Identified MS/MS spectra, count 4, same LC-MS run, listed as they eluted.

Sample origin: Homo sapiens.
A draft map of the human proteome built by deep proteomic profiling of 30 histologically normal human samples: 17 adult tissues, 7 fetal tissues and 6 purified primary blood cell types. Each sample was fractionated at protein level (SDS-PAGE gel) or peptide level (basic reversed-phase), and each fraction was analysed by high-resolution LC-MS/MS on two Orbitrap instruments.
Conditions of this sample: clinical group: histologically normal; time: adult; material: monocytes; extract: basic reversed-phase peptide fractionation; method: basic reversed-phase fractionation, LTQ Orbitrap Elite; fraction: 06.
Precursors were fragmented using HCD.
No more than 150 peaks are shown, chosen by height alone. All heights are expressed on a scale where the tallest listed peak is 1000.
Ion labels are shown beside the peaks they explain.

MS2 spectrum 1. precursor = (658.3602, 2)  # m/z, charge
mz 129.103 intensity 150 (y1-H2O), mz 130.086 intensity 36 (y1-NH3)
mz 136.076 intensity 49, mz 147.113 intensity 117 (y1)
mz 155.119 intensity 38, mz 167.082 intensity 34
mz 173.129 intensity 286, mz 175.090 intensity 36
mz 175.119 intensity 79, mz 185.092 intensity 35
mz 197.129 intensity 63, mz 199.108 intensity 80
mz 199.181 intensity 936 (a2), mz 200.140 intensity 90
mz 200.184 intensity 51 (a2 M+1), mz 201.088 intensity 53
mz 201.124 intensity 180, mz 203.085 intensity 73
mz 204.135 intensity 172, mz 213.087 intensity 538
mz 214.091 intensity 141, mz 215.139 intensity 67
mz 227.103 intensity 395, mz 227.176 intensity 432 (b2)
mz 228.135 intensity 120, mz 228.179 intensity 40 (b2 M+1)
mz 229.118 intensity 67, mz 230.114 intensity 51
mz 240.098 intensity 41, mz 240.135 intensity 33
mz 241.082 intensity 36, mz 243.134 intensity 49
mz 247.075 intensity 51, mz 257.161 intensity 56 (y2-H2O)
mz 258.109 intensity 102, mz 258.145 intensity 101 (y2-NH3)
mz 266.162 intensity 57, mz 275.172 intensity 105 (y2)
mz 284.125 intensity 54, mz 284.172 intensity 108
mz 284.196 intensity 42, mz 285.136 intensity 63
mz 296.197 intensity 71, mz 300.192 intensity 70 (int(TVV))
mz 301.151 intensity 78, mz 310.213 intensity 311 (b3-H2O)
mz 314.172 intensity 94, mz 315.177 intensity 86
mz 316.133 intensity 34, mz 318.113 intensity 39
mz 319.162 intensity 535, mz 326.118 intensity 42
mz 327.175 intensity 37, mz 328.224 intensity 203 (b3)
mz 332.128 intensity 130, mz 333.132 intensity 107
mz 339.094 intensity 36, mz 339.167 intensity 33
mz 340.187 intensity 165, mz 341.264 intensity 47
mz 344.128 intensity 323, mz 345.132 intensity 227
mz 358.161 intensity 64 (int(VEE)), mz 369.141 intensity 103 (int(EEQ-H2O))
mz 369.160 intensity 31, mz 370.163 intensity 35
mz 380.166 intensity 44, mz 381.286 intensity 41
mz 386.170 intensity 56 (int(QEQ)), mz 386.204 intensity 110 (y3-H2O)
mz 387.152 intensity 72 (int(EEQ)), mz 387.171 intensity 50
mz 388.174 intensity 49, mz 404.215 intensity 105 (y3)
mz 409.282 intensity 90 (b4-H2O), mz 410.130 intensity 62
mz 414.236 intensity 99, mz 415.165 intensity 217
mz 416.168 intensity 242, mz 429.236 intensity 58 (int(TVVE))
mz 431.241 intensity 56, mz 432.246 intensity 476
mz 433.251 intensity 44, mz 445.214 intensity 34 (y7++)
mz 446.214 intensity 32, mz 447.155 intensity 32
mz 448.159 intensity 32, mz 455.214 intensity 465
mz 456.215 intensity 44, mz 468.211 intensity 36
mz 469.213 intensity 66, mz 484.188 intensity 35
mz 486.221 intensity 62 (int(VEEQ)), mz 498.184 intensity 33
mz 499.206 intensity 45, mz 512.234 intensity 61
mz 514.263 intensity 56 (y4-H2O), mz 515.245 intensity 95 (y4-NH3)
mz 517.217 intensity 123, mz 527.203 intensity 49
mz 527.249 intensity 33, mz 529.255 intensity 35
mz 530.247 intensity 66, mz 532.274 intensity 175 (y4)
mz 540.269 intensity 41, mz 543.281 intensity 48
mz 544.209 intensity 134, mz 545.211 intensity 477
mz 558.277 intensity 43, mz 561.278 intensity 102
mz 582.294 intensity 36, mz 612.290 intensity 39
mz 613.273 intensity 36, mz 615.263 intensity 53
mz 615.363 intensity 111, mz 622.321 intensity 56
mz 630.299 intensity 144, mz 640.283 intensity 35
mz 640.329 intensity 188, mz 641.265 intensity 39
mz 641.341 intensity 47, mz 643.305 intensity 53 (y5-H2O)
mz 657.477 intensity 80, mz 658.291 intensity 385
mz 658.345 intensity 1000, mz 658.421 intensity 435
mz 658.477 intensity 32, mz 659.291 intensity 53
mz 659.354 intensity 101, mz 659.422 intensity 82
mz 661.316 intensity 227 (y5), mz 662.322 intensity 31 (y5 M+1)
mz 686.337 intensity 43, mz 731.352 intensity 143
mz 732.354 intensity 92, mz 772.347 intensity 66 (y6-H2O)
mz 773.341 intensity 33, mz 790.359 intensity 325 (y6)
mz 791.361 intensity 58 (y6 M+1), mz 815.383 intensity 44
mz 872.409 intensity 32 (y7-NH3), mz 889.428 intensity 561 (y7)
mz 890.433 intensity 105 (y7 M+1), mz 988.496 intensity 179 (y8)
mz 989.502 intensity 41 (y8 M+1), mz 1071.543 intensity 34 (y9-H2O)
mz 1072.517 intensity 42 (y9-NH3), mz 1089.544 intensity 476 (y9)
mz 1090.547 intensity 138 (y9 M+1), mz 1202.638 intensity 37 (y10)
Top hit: IITVVEEQEQK (0.99)
Elemental formula: C57H98N14O21

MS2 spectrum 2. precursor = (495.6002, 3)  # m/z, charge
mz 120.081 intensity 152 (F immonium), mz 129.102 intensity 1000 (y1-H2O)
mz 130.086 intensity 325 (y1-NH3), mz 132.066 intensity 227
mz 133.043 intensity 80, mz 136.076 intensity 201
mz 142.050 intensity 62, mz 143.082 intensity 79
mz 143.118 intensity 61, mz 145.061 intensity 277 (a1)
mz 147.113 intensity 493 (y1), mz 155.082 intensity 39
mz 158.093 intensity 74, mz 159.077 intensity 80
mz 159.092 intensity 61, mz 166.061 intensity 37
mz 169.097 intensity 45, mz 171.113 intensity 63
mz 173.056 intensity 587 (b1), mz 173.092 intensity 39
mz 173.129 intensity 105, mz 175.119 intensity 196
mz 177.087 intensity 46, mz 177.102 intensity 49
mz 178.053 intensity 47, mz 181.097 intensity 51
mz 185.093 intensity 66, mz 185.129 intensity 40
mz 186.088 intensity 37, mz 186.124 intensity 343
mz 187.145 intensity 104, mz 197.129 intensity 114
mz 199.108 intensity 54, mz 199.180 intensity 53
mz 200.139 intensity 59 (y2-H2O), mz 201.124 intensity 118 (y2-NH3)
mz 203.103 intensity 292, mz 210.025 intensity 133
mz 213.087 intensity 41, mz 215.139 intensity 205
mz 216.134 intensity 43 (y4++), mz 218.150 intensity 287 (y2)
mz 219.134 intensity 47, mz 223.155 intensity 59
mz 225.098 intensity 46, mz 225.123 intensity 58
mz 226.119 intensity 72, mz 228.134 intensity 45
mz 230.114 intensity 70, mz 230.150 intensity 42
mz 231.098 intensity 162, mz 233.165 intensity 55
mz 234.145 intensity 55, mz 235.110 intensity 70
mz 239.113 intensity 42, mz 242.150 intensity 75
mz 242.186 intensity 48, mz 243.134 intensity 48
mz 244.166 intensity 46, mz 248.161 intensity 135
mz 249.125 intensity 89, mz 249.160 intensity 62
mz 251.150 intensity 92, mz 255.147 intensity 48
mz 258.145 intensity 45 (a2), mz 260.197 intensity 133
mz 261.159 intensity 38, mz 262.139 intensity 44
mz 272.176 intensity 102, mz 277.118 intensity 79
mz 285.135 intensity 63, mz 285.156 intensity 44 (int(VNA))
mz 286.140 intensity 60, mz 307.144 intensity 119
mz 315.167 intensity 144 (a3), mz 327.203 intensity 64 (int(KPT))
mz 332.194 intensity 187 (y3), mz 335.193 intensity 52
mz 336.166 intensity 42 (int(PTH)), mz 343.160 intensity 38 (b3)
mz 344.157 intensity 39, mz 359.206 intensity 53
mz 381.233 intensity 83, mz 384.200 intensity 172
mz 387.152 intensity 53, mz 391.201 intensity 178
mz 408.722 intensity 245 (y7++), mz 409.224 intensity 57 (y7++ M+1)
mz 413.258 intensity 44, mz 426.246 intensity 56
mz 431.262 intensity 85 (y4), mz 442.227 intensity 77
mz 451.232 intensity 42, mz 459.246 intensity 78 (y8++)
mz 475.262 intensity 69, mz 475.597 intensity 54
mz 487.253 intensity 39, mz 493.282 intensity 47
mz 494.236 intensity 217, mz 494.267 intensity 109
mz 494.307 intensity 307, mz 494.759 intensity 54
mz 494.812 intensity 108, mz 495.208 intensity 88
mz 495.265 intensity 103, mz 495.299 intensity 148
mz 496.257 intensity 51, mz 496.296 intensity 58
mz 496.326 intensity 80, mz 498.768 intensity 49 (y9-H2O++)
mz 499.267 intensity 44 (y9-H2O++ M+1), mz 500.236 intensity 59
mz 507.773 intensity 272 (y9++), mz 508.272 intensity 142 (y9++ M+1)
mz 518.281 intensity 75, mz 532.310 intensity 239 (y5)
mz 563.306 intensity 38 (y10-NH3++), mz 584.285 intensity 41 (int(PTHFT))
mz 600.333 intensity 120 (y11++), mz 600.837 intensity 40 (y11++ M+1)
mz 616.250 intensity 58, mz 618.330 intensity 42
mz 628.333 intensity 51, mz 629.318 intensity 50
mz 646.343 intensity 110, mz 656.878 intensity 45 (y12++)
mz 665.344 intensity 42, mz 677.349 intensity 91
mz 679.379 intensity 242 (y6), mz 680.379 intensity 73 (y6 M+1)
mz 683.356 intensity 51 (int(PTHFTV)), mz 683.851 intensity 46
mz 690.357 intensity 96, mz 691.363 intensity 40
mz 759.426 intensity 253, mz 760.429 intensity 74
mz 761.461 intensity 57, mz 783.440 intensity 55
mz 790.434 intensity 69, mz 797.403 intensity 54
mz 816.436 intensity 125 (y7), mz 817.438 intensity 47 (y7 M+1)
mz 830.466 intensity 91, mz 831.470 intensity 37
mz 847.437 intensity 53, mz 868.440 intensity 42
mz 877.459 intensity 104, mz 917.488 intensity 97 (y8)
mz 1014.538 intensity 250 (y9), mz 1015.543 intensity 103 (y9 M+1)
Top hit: [Carbamyl]-ELGKPTHFTVNAK (0.99)
Elemental formula: C66H105N19O20

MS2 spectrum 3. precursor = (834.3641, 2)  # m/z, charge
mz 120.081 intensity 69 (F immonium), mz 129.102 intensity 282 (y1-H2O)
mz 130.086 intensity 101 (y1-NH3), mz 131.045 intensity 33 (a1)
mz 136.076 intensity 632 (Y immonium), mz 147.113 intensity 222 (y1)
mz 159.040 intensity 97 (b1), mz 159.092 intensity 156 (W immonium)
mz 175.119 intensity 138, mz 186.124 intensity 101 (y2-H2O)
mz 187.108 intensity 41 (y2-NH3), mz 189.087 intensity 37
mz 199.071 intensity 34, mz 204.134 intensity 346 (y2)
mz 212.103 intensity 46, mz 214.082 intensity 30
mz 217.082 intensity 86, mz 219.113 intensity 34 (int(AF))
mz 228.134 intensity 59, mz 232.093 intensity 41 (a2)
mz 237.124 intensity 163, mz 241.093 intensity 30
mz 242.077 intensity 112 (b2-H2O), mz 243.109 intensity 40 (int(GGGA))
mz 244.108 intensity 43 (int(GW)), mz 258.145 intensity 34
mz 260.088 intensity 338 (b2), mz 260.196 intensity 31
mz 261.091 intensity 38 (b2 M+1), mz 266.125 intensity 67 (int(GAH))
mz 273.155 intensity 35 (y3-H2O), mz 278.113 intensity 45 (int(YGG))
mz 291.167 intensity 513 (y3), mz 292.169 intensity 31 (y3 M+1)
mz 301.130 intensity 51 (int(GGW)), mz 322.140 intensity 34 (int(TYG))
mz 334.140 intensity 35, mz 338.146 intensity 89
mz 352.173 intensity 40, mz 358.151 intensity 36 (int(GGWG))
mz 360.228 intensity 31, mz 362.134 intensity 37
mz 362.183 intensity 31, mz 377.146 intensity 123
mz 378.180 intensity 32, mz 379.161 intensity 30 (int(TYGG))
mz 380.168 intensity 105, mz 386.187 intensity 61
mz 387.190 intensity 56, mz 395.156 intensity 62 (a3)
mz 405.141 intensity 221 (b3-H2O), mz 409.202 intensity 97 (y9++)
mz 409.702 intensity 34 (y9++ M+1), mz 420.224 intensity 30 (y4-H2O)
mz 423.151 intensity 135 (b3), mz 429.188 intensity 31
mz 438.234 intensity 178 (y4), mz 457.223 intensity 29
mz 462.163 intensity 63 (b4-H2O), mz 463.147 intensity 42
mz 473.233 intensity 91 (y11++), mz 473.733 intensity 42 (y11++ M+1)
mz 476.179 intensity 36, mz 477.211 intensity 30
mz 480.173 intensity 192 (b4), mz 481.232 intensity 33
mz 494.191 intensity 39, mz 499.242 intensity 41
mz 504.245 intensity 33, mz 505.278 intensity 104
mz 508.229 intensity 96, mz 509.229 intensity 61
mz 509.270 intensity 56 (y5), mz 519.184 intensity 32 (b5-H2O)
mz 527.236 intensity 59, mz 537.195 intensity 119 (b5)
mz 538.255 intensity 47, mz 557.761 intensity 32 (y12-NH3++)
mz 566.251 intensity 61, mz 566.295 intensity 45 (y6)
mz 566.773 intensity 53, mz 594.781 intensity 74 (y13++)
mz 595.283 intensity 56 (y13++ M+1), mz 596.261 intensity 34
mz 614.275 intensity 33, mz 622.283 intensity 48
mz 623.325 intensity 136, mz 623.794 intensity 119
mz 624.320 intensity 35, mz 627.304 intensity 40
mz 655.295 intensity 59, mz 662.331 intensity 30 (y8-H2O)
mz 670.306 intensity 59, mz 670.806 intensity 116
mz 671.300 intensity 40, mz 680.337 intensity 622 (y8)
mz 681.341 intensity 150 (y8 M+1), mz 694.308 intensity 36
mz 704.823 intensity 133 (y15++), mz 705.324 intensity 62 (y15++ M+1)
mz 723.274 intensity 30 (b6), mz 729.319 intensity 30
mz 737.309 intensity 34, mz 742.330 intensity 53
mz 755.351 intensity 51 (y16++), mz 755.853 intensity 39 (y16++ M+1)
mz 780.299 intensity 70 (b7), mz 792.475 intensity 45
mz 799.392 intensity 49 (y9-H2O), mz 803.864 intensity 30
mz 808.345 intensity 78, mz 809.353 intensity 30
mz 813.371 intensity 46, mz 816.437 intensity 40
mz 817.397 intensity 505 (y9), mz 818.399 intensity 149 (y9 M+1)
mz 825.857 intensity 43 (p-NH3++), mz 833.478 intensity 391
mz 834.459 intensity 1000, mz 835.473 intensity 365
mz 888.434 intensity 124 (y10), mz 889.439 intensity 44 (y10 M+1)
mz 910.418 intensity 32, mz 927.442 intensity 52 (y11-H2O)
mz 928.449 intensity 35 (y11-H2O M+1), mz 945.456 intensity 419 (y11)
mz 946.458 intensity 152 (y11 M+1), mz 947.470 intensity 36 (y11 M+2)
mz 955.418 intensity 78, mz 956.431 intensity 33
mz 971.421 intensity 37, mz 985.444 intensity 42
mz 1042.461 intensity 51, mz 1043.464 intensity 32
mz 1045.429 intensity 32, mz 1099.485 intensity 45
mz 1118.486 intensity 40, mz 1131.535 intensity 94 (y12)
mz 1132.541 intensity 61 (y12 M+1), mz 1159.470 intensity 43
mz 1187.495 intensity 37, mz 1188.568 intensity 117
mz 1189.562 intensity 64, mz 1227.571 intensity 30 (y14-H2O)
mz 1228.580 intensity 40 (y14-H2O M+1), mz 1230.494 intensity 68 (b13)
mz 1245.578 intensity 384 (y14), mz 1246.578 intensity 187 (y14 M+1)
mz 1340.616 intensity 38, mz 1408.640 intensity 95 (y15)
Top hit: [Carbamyl]-DTYGGWGAHGGGAFSGK (0.99)
Elemental formula: C73H98N22O24

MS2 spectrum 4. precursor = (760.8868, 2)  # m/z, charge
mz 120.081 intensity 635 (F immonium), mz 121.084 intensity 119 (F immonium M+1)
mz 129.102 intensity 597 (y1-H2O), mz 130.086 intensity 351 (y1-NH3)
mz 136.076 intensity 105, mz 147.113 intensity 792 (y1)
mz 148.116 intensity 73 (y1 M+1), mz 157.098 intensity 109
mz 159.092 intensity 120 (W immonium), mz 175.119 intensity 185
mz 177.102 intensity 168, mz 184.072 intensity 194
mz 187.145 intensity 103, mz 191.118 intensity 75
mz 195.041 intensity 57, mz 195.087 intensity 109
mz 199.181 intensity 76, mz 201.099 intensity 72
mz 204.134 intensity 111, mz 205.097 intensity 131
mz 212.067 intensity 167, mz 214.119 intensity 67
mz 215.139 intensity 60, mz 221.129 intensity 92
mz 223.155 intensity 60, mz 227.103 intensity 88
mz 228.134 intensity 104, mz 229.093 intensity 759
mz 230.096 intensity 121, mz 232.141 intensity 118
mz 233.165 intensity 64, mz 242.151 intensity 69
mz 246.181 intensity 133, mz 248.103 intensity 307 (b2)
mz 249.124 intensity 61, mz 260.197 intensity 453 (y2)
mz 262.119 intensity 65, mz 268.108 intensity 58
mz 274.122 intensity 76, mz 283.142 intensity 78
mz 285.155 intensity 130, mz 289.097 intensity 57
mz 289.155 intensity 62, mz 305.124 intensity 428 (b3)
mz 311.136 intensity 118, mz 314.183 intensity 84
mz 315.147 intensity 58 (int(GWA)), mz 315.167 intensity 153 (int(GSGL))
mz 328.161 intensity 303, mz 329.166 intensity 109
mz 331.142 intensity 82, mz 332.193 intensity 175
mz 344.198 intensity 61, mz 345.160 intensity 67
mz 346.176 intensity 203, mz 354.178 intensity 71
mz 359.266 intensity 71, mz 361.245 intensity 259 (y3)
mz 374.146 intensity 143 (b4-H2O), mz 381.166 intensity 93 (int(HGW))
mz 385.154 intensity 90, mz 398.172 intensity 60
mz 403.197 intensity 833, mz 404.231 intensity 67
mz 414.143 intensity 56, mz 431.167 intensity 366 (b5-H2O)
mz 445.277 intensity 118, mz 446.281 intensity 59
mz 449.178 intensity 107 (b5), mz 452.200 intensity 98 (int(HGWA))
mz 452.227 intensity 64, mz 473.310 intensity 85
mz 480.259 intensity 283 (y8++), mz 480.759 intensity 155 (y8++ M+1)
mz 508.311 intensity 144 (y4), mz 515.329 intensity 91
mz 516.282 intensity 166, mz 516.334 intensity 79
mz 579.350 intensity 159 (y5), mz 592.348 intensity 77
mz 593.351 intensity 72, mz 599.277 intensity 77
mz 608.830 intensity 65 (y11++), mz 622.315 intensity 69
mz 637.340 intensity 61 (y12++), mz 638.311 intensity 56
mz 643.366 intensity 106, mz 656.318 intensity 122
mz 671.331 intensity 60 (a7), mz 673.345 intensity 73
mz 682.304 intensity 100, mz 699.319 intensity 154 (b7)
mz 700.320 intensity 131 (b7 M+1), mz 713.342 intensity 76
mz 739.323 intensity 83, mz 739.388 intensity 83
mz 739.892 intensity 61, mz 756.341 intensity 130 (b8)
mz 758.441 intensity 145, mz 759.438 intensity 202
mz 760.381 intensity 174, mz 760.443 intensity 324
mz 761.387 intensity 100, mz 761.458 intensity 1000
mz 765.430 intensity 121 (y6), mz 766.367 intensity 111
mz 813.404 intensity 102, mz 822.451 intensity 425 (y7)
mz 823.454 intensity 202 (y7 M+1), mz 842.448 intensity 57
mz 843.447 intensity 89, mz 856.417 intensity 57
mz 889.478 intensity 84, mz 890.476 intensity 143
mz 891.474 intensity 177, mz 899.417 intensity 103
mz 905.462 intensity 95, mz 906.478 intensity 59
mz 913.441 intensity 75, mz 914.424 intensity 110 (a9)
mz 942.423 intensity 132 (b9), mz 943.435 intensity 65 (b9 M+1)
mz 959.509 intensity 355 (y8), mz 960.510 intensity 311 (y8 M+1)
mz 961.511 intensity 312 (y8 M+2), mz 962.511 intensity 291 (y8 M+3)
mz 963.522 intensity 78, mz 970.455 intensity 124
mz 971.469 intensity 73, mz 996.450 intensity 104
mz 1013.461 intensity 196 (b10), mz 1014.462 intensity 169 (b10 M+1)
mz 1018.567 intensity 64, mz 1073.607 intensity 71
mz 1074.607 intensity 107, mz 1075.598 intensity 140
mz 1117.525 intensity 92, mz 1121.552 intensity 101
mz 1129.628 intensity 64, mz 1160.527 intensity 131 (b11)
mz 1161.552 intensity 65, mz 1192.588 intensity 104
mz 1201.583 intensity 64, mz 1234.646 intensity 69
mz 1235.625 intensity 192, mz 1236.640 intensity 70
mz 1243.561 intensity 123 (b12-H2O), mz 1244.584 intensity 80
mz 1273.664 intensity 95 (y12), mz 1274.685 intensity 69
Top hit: [Carbamyl]-GFGSGLHGWAFTLK (0.99)
Elemental formula: C72H101N19O18